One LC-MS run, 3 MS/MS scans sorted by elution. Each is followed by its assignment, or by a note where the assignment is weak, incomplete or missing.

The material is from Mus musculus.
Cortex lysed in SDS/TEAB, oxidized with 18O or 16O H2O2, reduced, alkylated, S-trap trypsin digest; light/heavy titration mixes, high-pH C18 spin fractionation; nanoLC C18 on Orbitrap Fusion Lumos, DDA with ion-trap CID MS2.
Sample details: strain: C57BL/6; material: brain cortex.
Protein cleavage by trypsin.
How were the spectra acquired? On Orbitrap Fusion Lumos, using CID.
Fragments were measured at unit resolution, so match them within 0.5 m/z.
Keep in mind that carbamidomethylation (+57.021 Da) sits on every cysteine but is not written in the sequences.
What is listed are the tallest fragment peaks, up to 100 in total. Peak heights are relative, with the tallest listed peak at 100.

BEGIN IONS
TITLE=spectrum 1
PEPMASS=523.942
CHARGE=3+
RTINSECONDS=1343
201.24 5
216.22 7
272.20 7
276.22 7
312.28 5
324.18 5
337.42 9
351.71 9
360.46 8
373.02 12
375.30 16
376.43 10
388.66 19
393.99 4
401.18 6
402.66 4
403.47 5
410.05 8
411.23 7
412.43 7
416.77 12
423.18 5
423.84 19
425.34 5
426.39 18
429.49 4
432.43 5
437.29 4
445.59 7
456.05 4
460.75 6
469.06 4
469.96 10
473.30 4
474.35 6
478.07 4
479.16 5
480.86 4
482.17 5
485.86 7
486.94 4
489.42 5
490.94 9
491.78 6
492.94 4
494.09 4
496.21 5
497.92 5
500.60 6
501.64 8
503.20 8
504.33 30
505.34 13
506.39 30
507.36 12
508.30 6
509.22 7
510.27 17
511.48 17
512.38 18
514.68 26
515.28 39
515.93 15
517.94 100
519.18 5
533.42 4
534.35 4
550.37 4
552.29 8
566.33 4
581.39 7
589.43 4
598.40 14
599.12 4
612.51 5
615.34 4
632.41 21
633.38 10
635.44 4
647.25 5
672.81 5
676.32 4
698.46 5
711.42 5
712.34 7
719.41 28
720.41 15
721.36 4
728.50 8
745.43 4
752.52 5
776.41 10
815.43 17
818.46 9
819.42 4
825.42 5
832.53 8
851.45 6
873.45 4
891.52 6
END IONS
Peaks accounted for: none made
Peptide matches: unidentified

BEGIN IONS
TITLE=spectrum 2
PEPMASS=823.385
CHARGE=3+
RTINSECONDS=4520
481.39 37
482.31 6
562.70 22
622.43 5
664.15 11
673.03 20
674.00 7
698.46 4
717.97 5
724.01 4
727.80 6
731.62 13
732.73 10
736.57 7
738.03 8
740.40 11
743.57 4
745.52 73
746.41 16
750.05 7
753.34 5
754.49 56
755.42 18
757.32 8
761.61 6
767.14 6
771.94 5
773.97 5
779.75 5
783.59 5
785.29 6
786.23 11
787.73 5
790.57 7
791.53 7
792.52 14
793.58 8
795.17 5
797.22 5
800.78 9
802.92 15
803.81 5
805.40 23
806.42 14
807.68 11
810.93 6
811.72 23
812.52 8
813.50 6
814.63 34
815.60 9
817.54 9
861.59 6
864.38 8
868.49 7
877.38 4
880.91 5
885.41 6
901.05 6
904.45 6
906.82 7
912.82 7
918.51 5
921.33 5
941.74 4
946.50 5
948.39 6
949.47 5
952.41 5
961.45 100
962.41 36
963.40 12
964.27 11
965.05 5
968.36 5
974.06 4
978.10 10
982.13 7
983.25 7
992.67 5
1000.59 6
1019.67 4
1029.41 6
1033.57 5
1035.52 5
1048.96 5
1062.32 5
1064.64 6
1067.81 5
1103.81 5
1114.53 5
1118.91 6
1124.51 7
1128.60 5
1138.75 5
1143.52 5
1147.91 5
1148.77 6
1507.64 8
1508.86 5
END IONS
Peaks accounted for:
y8	961.45
b13-18^2+	745.52
b13^2+	754.49
y8^2+	481.39
y8 M+1	962.41
y9^2+	562.70
b12^2+	673.03
b14^2+	802.92
y17^2+	978.10
precursor-18^3+	817.54
y13^2+	800.78
b13	1507.64
y7	864.38
y9	1124.51
b8	868.49
b10	1128.60
Peptide matches:
#1 DNFHGLAIFLDTYPNDETTER - 95%
Mods: none | From protein: Vesicular integral-membrane protein VIP36 (Lman2, Q9DBH5) | Protein's organism: Mus musculus

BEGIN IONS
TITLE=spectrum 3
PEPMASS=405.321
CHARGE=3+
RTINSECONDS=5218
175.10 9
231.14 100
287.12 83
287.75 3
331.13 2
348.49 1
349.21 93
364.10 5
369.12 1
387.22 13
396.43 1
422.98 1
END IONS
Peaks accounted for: none made
Peptide matches: not identified